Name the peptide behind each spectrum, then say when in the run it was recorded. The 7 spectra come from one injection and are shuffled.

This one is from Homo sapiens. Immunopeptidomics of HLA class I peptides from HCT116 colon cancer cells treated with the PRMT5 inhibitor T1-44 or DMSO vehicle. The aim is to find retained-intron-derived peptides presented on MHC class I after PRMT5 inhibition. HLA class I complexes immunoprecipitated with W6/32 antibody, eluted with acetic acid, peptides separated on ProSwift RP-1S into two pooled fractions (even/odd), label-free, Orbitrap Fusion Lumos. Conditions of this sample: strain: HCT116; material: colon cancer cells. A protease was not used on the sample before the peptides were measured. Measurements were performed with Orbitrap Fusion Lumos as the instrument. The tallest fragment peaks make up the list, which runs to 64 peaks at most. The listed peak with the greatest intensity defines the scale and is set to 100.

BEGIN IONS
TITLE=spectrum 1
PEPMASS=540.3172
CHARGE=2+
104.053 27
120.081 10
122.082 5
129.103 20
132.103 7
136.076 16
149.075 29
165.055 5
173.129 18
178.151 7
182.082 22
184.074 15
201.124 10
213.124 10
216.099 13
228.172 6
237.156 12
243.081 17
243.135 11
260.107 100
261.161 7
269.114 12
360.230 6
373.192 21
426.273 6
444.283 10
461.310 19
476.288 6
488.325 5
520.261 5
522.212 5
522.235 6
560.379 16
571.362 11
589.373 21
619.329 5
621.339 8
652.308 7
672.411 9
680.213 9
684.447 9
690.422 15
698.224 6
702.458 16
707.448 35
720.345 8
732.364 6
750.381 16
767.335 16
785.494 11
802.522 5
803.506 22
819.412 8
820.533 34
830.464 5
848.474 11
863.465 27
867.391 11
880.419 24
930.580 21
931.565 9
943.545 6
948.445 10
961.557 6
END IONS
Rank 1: MQIFVKTLT-(-0.98)
Assignment confidence: 99%
Fragment ions: 461.310 y4, 560.379 y5, 707.448 y6, 820.533 y7, 260.107 b2, 373.192 b3, 520.261 b4, 619.329 b5, 848.474 b7, 961.557 b8, 444.283 y4-NH3, 690.422 y6-NH3, 802.522 y7-H2O, 803.506 y7-NH3, 930.580 y8-H2O, 931.565 y8-NH3, 243.081 b2-NH3, 830.464 b7-H2O, 943.545 b8-H2O, 228.172 internal VK, 261.161 internal IF, 360.230 internal IFV, 476.288 internal FVKT, 488.325 internal IFVK, 104.053 Imm-M, 120.081 Imm-F
RT (min): 60.5

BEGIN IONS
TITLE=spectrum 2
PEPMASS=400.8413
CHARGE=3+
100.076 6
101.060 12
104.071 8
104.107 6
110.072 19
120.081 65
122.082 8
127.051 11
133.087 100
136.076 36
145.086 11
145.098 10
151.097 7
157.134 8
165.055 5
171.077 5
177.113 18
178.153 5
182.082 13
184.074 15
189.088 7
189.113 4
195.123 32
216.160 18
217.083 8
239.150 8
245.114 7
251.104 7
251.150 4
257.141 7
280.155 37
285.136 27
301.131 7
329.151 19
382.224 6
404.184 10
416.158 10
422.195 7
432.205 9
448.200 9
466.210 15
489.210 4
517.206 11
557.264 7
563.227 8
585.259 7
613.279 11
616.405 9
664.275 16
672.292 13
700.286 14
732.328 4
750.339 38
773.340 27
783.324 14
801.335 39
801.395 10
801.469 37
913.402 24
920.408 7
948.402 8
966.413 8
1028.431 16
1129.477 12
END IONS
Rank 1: ATDYHFHFY
Assignment confidence: 99%
Fragment ions: 182.082 y1, 329.151 y2, 466.210 y3, 613.279 y4, 750.339 y5, 913.402 y6, 1028.431 y7, 1129.477 y8, 448.200 y3-H2O, 145.098 a2, 416.158 internal DYH, 422.195 internal HFH, 432.205 internal FHF, 517.206 internal TDYH, 563.227 internal DYHF, 585.259 internal YHFH, 110.072 Imm-H, 120.081 Imm-F, 136.076 Imm-Y
RT (min): 56.3

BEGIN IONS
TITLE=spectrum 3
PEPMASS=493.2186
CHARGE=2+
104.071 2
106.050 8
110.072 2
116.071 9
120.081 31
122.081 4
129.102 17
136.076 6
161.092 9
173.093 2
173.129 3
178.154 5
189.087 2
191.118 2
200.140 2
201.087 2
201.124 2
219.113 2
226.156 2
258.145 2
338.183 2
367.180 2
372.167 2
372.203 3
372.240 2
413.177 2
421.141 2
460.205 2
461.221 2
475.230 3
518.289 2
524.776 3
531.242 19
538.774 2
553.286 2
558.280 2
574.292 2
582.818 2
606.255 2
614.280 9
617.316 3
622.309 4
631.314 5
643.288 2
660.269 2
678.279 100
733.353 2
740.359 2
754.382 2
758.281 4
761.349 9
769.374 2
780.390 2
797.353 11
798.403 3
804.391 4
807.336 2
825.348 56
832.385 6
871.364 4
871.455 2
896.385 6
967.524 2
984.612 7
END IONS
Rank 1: KESDAM(+15.99)FAA
Assignment confidence: 99%
Fragment ions: 161.092 y2, 258.145 b2, 460.205 b4, 531.242 b5, 678.279 b6, 825.348 b7, 413.177 b7(2+), 896.385 b8, 614.280 b6-CH4SO, 660.269 b6-H2O, 761.349 b7-CH4SO, 807.336 b7-H2O, 832.385 b8-CH4SO, 797.353 a7, 461.221 prec-CH4SO(2+), 191.118 internal FA-CO, 219.113 internal FA, 421.141 internal SDAM(+15.99), 120.081 Imm-F
RT (min): 34.0

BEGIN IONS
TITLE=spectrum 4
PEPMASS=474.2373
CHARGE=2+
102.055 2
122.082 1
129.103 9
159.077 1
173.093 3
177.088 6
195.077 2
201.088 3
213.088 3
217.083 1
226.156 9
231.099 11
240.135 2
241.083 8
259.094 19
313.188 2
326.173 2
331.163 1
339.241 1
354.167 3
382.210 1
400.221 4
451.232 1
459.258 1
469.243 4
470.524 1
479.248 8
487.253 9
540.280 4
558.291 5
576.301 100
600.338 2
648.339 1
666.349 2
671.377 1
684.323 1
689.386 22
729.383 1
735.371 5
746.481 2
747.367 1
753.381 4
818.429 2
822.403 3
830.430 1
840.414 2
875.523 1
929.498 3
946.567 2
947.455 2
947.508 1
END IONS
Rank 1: EELPKSSSA
Assignment confidence: 99%
Fragment ions: 177.088 y2, 479.248 y5, 576.301 y6, 689.386 y7, 818.429 y8, 259.094 b2, 159.077 y2-H2O, 558.291 y6-H2O, 671.377 y7-H2O, 241.083 b2-H2O, 354.167 b3-H2O, 666.349 b6-H2O, 753.381 b7-H2O, 840.414 b8-H2O, 102.055 a1, 231.099 a2, 226.156 internal PK, 313.188 internal PKS, 339.241 internal LPK, 400.221 internal PKSS, 487.253 internal PKSSS
RT (min): 29.7

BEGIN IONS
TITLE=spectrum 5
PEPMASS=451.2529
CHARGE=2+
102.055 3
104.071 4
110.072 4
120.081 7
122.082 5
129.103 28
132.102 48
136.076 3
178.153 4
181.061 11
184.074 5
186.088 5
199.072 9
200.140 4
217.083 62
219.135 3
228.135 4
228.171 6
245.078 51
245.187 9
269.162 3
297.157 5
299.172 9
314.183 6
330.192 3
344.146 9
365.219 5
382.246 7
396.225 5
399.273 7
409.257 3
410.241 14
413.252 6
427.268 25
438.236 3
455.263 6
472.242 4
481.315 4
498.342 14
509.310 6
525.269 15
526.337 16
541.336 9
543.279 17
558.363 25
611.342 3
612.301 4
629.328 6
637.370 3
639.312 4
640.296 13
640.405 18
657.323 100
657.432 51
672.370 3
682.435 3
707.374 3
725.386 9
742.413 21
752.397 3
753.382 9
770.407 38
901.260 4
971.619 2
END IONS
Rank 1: DEVKANLI
Assignment confidence: 99%
Fragment ions: 132.102 y1, 245.187 y2, 558.363 y5, 657.432 y6, 245.078 b2, 344.146 b3, 472.242 b4, 543.279 b5, 657.323 b6, 770.407 b7, 541.336 y5-NH3, 640.405 y6-NH3, 525.269 b5-H2O, 639.312 b6-H2O, 640.296 b6-NH3, 752.397 b7-H2O, 753.382 b7-NH3, 217.083 a2, 629.328 a6, 742.413 a7, 186.088 internal AN, 200.140 internal KA, 228.135 internal NL, 228.171 internal VK, 299.172 internal ANL, 314.183 internal KAN, 413.252 internal VKAN, 427.268 internal KANL, 102.055 Imm-E
RT (min): 52.4

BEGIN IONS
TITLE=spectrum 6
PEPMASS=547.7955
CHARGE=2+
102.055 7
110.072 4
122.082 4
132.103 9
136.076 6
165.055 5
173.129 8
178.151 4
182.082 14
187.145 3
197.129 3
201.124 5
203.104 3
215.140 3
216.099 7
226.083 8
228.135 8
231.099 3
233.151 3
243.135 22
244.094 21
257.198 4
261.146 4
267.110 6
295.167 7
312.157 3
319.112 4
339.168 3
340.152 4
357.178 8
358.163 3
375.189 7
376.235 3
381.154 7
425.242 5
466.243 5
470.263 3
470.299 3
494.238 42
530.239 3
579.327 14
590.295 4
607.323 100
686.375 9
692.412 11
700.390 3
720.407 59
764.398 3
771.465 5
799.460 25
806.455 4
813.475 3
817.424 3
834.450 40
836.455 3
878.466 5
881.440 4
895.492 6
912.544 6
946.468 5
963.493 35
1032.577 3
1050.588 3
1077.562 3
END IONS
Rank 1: HENLLINEL
Assignment confidence: 99%
Fragment ions: 132.103 y1, 261.146 y2, 375.189 y3, 267.110 b2, 381.154 b3, 494.238 b4, 607.323 b5, 720.407 b6, 834.450 b7, 963.493 b8, 243.135 y2-H2O, 357.178 y3-H2O, 358.163 y3-NH3, 470.263 y4-H2O, 590.295 b5-NH3, 817.424 b7-NH3, 946.468 b8-NH3, 466.243 a4, 579.327 a5, 692.412 a6, 806.455 a7, 216.099 internal EN-CO, 226.083 internal EN-H2O, 228.135 internal NL, 244.094 internal EN, 102.055 Imm-E, 110.072 Imm-H
RT (min): 66.9

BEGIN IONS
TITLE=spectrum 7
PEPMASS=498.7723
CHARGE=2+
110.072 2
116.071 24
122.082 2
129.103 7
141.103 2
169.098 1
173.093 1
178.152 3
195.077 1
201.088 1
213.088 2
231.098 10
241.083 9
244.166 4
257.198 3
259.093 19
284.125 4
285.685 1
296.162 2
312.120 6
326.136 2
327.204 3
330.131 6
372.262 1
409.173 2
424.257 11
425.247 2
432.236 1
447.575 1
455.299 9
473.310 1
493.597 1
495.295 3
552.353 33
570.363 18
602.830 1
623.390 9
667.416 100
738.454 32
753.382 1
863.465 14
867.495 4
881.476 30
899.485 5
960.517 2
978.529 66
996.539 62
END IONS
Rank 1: EEAPPTKKP
Assignment confidence: 99%
Fragment ions: 116.071 y1, 244.166 y2, 372.262 y3, 473.310 y4, 570.363 y5, 285.685 y5(2+), 667.416 y6, 738.454 y7, 867.495 y8, 259.093 b2, 330.131 b3, 753.382 b7, 881.476 b8, 455.299 y4-H2O, 552.353 y5-H2O, 425.247 y8-H2O(2+), 241.083 b2-H2O, 312.120 b3-H2O, 409.173 b4-H2O, 863.465 b8-H2O, 432.236 b8-H2O(2+), 231.098 a2, 996.539 prec, 141.103 internal AP-CO, 169.098 internal AP, 173.093 internal EA-CO, 201.088 internal EA, 257.198 internal KK, 296.162 internal PPT, 327.204 internal PTK, 424.257 internal PPTK
RT (min): 23.5